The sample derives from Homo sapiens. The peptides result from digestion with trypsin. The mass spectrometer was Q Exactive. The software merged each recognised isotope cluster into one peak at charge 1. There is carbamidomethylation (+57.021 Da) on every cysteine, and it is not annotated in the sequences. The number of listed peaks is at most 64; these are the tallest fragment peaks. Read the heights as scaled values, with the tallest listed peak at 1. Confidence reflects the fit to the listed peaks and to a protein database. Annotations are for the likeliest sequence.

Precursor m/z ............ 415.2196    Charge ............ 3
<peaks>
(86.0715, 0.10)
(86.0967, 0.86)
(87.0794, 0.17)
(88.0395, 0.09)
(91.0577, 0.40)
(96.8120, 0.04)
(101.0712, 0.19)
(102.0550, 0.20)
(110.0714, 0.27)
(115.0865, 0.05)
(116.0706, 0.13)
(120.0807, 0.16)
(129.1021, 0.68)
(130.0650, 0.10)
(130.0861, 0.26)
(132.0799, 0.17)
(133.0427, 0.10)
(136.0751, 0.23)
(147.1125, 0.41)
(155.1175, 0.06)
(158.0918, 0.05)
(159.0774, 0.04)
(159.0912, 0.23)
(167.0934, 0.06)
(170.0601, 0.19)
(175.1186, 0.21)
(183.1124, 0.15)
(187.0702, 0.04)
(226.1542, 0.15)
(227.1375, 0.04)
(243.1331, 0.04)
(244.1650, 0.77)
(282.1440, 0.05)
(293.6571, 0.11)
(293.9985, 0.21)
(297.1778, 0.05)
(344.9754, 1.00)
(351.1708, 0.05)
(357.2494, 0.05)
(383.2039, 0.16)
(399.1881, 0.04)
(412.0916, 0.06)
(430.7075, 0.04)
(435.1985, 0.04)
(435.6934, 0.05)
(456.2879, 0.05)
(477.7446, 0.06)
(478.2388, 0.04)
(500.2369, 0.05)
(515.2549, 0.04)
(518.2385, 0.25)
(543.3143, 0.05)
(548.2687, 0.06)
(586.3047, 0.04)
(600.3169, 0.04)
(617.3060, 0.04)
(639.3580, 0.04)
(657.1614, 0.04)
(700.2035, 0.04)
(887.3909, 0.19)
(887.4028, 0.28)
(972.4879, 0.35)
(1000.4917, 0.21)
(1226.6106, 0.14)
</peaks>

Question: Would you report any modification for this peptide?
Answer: Modifications to report: none.

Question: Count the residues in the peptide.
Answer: 10 residues long.

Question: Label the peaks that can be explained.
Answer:
147.11 y1 +K
244.17 y2 +P
357.25 y3 +L
543.31 y5 +GE
586.30 b4
293.66 b4++
351.17 b5++ +D
887.40 b7 +GE
1000.49 b8 +L
129.10 y1-H2O
130.09 y1-NH3
226.15 y2-H2O
227.14 y2-NH3
435.20 b7-H2O++
435.69 b7-NH3++
972.49 a8
515.25 int RKDD
86.10 immonium L/I
88.04 immonium D
102.06 immonium E
159.09 immonium W

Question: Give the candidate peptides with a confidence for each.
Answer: WRKDDGELPK - 0.99